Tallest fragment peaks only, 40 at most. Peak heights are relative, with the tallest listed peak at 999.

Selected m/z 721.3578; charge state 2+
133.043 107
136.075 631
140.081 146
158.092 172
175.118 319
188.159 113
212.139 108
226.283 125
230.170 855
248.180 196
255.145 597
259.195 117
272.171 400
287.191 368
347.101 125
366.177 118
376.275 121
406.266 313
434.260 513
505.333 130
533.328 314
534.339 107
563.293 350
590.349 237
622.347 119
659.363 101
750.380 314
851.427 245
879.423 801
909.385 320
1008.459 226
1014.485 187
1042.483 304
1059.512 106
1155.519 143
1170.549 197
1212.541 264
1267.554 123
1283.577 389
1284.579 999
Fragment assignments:
133.043	immonium C(cam)
136.075	immonium Y
158.092	y1-NH3
175.118	y1
230.170	cleaved tag
255.145	y2-NH3
259.195	a1
272.171	y2
287.191	b1
347.101	GC(+57.02)E internal
406.266	a2
434.260	b2
505.333	a3
533.328	b3
563.293	y4
590.349	b4
750.380	b5
851.427	a6
879.423	b6
909.385	y7
1008.459	y8
1014.485	a7
1042.483	b7
1155.519	y9
1170.549	b8
Best candidate: (+229.16)-GFVGC(+57.02)EYQPR [99%]
Modifications: a TMT 6/10/11-plex tag on the N-terminus and carbamidomethylation on C5
Molecular formula: C61[13C]4H97N16[15N]O18S
Calculated monoisotopic mass: 1440.7023 Da
Precursor mass error: -0.9 ppm
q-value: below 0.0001
Protein match: Putative hydroxypyruvate isomerase (HYI, Q5T013)
Protein positions: 244-253
Organism: Homo sapiens
Order taken from the database: none

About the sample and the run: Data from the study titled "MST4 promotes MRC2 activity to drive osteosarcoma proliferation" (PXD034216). This one is from Homo sapiens. Sample details: strain: SaOS-2; material: osteosarcoma cells; tmt mix: MST4 overexpression and empty vector control, three replicates each. Cleavage enzyme: trypsin. How were the spectra acquired? On Orbitrap Fusion, using HCD.